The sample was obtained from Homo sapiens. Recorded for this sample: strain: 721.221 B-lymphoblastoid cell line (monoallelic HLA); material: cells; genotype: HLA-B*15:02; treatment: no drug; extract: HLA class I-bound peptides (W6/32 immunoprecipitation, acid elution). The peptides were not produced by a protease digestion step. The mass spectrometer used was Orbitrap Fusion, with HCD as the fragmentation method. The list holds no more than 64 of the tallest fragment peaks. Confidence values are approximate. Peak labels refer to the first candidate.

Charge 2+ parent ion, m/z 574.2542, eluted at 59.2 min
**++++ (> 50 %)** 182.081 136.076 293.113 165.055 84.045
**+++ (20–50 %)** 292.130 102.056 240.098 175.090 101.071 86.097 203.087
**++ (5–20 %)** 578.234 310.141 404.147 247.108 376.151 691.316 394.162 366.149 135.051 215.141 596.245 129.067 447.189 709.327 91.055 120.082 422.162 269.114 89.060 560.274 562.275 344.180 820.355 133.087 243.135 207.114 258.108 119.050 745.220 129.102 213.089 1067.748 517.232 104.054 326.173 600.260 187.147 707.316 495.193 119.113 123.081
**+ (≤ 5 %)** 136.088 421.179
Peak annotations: y1 +Y at 182.08 | y2 +Q at 310.14 | b2 +MA at 203.09 | b3 +Y at 366.15 | b4 +E at 495.19 | b5 +T at 596.25 | b6 +L at 709.33 | y2-H2O at 292.13 | y2-NH3 at 293.11 | y3-H2O at 421.18 | y3-NH3 at 422.16 | b5-H2O at 578.23 | b6-H2O at 691.32 | b7-H2O at 820.36 | a2 at 175.09 | int(TL-CO) at 187.15 | int(TL) at 215.14 | int(EQ-H2O) at 240.10 | int(LE) at 243.14 | int(EQ) at 258.11 | int(YET-H2O) at 376.15 | int(YET) at 394.16 | Imm-E-H2O at 84.05 | Imm-L/I at 86.10 | Imm-Q at 101.07 | Imm-E at 102.06 | Imm-M at 104.05 | Imm-Y at 136.08
Candidate peptides:
1. MAYETLEQY - 99%
Mods: none | Chemical formula: C51H74N10O18S | Mass error: +3.1 ppm | Backbone bonds with an ion: 7 of 8 | Protein match: Sperm-associated antigen 1 (SPAG1, Q07617) | Observed mass: 1146.494 Da | Residues whose order the peaks leave open: M1-A2